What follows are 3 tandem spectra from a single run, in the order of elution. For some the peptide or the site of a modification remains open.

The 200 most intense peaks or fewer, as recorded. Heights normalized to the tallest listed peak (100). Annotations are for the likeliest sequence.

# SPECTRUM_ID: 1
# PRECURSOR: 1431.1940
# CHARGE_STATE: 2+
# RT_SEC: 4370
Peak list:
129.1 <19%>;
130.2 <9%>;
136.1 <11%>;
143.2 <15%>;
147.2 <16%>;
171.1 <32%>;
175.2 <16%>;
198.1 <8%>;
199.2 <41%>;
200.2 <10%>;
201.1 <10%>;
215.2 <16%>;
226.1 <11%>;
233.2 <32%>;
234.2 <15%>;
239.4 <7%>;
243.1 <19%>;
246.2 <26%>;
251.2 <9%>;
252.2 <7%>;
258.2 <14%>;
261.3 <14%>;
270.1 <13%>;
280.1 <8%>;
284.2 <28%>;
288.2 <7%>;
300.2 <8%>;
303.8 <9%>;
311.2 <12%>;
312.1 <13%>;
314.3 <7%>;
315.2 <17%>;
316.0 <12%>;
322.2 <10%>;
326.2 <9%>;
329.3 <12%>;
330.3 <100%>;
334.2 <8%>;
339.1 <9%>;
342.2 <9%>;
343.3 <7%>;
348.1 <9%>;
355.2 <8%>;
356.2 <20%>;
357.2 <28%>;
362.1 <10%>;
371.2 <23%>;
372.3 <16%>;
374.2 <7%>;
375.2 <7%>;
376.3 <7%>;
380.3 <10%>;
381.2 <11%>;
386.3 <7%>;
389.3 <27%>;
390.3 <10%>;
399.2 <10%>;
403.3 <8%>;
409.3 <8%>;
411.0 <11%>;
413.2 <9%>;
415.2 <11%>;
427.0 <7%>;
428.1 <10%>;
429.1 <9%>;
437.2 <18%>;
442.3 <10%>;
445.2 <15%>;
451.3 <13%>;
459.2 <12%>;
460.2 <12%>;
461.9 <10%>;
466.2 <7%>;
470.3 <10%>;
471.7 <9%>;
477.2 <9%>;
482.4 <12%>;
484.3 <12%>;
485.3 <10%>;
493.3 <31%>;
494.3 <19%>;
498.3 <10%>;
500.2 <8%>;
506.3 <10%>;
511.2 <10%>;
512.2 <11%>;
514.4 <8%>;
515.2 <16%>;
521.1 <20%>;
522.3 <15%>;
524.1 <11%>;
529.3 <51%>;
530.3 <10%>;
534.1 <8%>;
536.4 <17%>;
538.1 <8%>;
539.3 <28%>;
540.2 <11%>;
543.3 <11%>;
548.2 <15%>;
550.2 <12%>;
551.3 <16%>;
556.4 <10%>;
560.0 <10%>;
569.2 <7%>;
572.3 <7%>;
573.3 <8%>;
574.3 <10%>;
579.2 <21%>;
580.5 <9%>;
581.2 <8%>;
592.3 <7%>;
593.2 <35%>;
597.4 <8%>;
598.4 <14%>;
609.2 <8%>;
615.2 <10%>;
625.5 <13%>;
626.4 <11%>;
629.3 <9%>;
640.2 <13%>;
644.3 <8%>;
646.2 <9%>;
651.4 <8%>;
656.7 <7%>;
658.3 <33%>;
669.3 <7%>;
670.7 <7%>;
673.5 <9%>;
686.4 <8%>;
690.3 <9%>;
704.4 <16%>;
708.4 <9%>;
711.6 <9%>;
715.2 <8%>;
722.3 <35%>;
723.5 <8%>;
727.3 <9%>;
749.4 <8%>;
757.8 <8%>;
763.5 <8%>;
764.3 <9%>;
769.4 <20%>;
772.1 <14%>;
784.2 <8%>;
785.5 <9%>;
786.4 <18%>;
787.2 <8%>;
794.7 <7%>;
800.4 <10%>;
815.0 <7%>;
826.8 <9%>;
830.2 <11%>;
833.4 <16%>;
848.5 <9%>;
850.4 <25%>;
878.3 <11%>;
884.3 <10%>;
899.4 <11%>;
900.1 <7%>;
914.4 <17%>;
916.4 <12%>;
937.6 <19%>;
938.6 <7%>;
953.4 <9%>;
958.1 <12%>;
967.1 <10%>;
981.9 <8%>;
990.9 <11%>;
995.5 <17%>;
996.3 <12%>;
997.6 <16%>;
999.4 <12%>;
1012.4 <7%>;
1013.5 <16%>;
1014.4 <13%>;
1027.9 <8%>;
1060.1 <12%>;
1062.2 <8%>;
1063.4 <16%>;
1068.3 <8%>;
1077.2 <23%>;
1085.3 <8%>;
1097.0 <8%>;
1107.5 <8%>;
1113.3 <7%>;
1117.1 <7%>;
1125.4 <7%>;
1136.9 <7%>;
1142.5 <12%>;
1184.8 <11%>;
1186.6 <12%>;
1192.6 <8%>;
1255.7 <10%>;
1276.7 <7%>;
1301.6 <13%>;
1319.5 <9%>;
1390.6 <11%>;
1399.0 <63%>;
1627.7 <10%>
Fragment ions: y1 +K at 147.2; y2 +V at 246.2; y3 +E[Methyl] at 389.3; y4 +M[Oxidation] at 536.4; y5 +G at 593.2; y6 +E at 722.3; y7 +Q at 850.4; y11 at 1319.5; y19++ at 1117.1; b2 +AV at 171.1; b3 +I at 284.2; b4 +E at 413.2; b5 +S at 500.2; b6 +E at 629.3; b11 at 1186.6; b12 +D at 1301.6; y1-H2O at 129.1; b9-NH3 at 884.3; b10-H2O at 1012.4; b10-NH3 at 1013.5; a2 at 143.2; y6 isotope at 723.5; b10-NH3 isotope at 1014.4
Possible identities:
- AVIESENSAERDQLLENLQEGM[Oxidation]E[Methyl]VK (0.60)
- AVIESENSAERDQLLENLQE[Methyl]GM[Oxidation]EVK (0.30)
Localization is not certain.

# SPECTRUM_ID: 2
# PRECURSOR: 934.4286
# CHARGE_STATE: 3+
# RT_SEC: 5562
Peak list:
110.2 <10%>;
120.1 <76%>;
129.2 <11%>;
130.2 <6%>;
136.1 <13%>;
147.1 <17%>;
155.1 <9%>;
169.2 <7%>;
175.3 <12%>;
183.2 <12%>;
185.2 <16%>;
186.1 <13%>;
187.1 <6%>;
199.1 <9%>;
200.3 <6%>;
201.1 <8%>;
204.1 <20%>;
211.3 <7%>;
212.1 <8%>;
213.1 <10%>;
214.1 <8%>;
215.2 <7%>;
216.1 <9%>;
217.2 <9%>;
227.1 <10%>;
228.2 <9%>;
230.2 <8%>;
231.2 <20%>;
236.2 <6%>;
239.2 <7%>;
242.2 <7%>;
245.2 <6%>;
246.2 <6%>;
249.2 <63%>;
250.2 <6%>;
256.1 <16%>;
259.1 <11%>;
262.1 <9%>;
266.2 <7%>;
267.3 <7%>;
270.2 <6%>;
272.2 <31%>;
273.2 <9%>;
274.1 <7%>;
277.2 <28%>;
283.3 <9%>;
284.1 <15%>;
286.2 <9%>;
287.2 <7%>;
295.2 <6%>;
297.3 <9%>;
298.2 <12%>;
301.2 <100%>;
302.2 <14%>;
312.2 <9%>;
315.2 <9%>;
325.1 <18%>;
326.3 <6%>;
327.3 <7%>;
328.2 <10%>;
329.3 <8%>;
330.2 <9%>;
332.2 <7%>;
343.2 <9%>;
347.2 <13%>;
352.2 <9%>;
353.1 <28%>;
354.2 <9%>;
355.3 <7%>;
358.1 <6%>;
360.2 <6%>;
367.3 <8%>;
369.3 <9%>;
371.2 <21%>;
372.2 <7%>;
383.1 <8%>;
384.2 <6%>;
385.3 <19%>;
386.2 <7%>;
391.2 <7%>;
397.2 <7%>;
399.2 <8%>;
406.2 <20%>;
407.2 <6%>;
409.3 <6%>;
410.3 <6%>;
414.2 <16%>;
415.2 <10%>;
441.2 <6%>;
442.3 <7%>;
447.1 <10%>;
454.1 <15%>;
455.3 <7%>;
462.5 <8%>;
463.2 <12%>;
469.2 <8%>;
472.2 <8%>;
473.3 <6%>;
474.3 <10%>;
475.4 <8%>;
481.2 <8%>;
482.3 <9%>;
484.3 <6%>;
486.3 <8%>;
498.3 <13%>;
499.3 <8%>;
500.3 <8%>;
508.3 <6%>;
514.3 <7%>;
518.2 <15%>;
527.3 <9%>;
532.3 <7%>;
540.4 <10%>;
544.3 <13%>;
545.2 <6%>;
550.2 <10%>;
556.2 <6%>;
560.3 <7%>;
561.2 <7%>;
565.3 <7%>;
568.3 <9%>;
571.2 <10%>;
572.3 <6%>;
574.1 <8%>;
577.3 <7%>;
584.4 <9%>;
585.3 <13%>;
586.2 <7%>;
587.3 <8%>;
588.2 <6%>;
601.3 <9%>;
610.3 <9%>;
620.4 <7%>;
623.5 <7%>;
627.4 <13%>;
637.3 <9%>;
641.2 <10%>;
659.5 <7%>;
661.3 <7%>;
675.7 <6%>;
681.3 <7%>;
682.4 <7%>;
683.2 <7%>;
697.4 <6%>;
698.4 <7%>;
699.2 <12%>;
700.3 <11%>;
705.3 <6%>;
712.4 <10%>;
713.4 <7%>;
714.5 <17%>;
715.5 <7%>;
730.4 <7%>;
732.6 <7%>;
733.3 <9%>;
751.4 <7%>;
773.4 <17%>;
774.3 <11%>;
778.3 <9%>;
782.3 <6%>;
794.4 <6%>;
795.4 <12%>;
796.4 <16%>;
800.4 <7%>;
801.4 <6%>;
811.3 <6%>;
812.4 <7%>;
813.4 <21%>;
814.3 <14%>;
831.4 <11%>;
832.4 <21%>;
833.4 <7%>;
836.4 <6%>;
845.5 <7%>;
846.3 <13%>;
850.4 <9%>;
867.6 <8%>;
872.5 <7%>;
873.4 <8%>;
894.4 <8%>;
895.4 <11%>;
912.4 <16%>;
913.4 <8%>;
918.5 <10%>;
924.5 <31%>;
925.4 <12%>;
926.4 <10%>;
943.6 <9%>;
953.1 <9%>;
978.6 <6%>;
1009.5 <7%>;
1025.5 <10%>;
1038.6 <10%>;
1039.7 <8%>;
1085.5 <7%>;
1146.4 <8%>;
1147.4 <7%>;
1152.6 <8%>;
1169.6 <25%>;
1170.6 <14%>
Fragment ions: y1 +K at 147.1; y2 +H at 284.1; y3 +T at 385.3; y4 +I at 498.3; y5 +E at 627.4; y6 +S at 714.5; y8 +PL at 924.5; y9 +N at 1038.6; b2 +EF at 277.2; b4 +FG at 481.2; b5 +S at 568.3; y2-H2O at 266.2; b2-H2O at 259.1; b3-H2O at 406.2; b5-H2O at 550.2; b6-H2O at 637.3; a2 at 249.2; immonium H at 110.2; immonium F at 120.1; y3 isotope at 386.2; b3-H2O isotope at 407.2; y6 isotope at 715.5; y8 isotope at 925.4; y9 isotope at 1039.7
Possible identities:
- EFFGSSQLSQFM[Oxidation]DQN[Deamidated]NPLSEITHK (0.45)
- EFFGSSQLSQFM[Oxidation]DQ[Deamidated]NNPLSEITHK (0.25)
- EFFGSSQLSQFM[Oxidation]DQNN[Deamidated]PLSEITHK (0.10)
- EFFGSSQ[Deamidated]LSQFM[Oxidation]DQNNPLSEITHK (0.10)
Localization is not certain.

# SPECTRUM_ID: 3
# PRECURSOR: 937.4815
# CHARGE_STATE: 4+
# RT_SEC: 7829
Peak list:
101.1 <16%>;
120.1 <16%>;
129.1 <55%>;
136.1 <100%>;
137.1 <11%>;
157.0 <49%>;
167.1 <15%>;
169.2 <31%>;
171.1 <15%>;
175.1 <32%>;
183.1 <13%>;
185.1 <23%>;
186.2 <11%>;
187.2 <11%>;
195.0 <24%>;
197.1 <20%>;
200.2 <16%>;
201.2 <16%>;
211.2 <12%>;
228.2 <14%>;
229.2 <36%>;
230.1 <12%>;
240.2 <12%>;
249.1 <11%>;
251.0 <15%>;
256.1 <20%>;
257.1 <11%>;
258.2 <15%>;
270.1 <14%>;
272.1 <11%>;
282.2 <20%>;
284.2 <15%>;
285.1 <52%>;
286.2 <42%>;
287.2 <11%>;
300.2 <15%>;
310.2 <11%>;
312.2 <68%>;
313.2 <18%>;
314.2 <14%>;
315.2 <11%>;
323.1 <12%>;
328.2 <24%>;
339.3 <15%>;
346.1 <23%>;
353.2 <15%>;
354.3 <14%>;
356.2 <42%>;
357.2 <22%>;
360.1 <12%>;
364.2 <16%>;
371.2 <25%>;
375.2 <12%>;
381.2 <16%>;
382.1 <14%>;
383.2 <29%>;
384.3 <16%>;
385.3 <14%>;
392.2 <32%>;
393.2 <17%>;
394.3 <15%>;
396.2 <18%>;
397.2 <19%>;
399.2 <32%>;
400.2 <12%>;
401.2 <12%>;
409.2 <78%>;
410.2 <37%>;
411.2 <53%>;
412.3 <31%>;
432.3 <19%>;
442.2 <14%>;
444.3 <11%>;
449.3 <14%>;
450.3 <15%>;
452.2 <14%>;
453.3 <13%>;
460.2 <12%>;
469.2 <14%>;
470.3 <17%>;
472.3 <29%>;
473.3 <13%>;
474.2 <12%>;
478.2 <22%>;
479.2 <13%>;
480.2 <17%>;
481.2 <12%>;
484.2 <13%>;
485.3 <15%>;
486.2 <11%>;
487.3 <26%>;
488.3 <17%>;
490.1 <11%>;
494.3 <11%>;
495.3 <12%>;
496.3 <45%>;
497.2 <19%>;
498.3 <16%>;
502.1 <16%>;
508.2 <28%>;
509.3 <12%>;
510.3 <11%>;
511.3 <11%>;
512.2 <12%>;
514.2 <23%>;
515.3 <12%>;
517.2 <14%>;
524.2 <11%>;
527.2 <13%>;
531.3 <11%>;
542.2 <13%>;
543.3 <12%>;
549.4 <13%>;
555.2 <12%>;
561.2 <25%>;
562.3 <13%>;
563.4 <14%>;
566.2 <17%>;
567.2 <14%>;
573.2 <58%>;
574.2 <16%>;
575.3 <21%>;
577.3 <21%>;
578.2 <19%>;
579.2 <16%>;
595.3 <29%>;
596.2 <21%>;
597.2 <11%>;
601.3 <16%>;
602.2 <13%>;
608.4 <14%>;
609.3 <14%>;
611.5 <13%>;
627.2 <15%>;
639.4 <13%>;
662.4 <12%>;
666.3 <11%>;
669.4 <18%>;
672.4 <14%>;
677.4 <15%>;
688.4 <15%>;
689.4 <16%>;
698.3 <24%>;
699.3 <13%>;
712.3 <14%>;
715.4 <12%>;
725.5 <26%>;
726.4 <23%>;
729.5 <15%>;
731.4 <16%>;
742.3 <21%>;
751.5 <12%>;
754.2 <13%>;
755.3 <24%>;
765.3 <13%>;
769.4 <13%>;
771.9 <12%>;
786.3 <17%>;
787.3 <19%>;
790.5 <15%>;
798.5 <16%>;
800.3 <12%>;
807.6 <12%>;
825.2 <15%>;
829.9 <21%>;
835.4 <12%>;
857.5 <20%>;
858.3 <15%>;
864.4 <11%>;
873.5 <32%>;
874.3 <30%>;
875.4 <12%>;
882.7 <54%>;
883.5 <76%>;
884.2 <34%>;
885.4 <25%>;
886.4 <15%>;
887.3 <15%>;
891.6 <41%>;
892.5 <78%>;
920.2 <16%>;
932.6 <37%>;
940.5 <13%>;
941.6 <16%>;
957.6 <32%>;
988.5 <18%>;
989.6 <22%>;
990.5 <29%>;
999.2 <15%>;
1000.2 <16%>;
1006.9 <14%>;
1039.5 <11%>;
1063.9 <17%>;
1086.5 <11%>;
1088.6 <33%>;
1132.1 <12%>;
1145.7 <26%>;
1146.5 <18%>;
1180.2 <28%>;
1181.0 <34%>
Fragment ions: y1 +R at 175.1; y3 +AE at 375.2; y4 +P at 472.3; y5 +T at 573.2; y6 +D at 688.4; y8 +GK at 873.5; y9 +D at 988.5; y17++ at 882.7; y19++ +DV at 989.6; b3 +GVQ at 285.1; b4 +A at 356.2; b5 +M at 487.3; b7 +LD at 715.4; b5-H2O at 469.2; b7-NH3 at 698.3; a2 at 129.1; b2 or y1-H2O at 157.0; immonium Y at 136.1; y5 isotope at 574.2; b7-NH3 isotope at 699.3
Possible identities:
- GVQAMLDAVIDYLPSPVDVPAINGILD[Dehydrated]DGKDTPAER (0.65)
- GVQAMLDAVIDYLPSPVD[Dehydrated]VPAINGILDDGKDTPAER (0.10)
- GVQAMLDAVIDYLPSPVDVPAINGILDD[Dehydrated]GKDTPAER (0.05)
Localization is not certain.

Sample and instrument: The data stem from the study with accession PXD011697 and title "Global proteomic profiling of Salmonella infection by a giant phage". organism=Salmonella phage SPN3US. Experimental condition: material: cells; medium: M9CA medium with glucose. The protease here was trypsin. Data were collected on Orbitrap Fusion Lumos. The fragment scans are low resolution (about ±0.5 m/z).